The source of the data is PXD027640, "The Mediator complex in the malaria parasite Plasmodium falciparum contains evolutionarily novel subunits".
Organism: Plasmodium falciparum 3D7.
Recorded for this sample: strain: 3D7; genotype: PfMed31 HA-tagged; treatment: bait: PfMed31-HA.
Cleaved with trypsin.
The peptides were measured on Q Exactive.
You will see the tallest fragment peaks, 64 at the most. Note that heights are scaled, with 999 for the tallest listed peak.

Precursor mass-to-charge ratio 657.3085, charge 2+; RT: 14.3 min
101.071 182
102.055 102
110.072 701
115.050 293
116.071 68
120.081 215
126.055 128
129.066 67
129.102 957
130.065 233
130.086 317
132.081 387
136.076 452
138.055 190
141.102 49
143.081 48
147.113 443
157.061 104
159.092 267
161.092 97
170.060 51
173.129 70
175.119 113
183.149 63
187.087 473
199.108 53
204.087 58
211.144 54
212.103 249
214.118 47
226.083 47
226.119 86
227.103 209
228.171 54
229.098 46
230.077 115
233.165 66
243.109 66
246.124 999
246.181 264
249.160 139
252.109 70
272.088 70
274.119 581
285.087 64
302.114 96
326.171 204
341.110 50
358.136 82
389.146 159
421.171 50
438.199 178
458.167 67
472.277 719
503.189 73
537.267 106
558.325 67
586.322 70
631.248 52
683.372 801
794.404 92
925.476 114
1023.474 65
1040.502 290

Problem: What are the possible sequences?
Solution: SWDNQPNPEVK (secure)

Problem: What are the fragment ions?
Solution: 246.124 is a2 | 129.102 is y1-H2O | 683.372 is y6 | 472.277 is y4 | 274.119 is b2 | 147.113 is y1 | 130.086 is y1-NH3 | 1040.502 is y9 | 159.092 is W immonium | 246.181 is y2 | 212.103 is internal PN | 227.103 is internal PE | 326.171 is internal PEV | 101.071 is Q immonium | 438.199 is internal PNPE | 389.146 is b3 | 230.077 is internal DN | 925.476 is y8 | 537.267 is internal PNPEV | 102.055 is E immonium | 302.114 is internal WD | 794.404 is y7-NH3 | 226.119 is internal QP | 358.136 is internal DNQ | 503.189 is b4 | 586.322 is y5 | 243.109 is internal NQ | 1023.474 is y9-NH3 | 228.171 is y2-H2O | 199.108 is internal PE-CO | 631.248 is b5

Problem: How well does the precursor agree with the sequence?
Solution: Compared with the calculated m/z (657.3097), the error amounts to -1.8 ppm.

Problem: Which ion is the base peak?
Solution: The identity of the m/z 246.124 peak is a2: the first 2 residues (SW), charge 1+, minus CO.

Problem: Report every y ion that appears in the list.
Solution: y1, y2, y4, y5, y6, y8 and y9.